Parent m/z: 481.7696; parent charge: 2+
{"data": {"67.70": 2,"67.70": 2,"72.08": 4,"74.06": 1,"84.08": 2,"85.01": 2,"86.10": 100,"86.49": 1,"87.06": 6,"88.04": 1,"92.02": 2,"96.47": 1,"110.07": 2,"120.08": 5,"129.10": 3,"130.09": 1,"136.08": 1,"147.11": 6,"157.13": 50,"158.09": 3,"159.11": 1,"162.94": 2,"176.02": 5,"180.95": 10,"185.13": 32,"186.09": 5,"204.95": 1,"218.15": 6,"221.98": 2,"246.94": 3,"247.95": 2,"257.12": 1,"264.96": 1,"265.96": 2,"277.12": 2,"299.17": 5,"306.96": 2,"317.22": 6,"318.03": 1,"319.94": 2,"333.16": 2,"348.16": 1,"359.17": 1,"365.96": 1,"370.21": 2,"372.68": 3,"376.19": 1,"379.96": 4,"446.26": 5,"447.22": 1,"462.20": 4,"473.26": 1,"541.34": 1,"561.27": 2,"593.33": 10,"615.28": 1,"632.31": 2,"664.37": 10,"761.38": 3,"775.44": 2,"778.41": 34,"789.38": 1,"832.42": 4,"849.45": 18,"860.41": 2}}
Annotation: y1 +K (147.11), y2 +A (218.15), y3 +V (317.22), y4 +E (446.26), y5 +F (593.33), y6 +A (664.37), y7 +N (778.41), y8 +A (849.45), b2 +LA (185.13), b3 +N (299.17), b4 +A (370.21), y1-H2O (129.10), y1-NH3 (130.09), y7-NH3 (761.38), y8-NH3 (832.42), a2 (157.13), p-NH3 2+ (473.26), int(AN-CO) (158.09), int(AN) (186.09), int(ANA) (257.12), int(FE) (277.12), int(NAF) (333.16), int(AFE) (348.16), int(FEV) (376.19), int(AFEV) (447.22), int(NAFE) (462.20), immonium V (72.08), immonium K-NH3 (84.08), immonium L/I (86.10), immonium N (87.06), immonium F (120.08)
Top candidate: LANAFEVAK, 99%
Modified residues: none; Monoisotopic mass: 961.5233 Da; Precursor error: +1.4 ppm; Cleavages seen: 8 of 8

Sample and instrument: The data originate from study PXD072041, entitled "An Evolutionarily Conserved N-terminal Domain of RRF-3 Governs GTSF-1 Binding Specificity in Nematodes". The study covers Caenorhabditis briggsae and Pristionchus pacificus. The sample: material: whole animals (gravid adults); genotype: wild type; treatment: IgG control (rabbit IgG); time: adult; extract: immunoprecipitation. enzyme=trypsin. Instrument: Q Exactive Plus (fragmentation by HCD).